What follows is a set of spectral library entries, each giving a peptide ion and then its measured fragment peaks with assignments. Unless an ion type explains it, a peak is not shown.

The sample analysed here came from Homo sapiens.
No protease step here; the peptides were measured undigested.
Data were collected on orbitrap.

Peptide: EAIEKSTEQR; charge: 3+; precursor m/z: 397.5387
84.044	30	imm E-H2O
84.082	26	imm K-NH3
86.097	100	imm L/I
102.056	27	a1
112.088	16	imm R-NH3
175.120	51	y1
183.077	15	b2-H2O
303.178	27	y2
432.220	24	y3
439.224	22	y7^2
495.763	13	y8^2
533.265	14	y4
620.300	69	y5
748.391	41	y6
859.427	64	y7-H2O
Certainty: 99%

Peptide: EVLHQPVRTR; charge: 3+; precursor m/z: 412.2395
86.096	16	imm L/I
102.055	3	a1
110.072	14	imm H
112.087	2	imm R-NH3
175.119	5	y1
201.124	22	a2
211.108	3	b2-H2O
223.155	2	int(LH-CO)
229.119	4	b2
251.150	8	int(LH)
266.125	5	int(HQ)
369.723	6	y6-H2O^2
370.216	9	y6-NH3^2
415.240	2	y3-NH3
461.249	3	b4-H2O
553.332	3	y9^2
611.365	7	y5-NH3
628.391	28	y5
739.421	3	y6-NH3
876.482	5	y7-NH3
893.508	100	y7
989.561	3	y8-NH3
1006.592	82	y8
1105.663	2	y9
Certainty: 99%

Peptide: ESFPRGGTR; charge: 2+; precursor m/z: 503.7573
70.064	2	imm P
74.061	2	imm T
102.055	1	a1
120.081	4	imm F
175.120	3	y1
199.072	1	b2-H2O
217.082	1	b2
390.211	1	y4
626.337	9	y6-NH3
643.367	2	y6
773.402	3	y7-NH3
832.395	1	b8
877.465	9	y8
1006.507	100	precursor
Certainty: 99%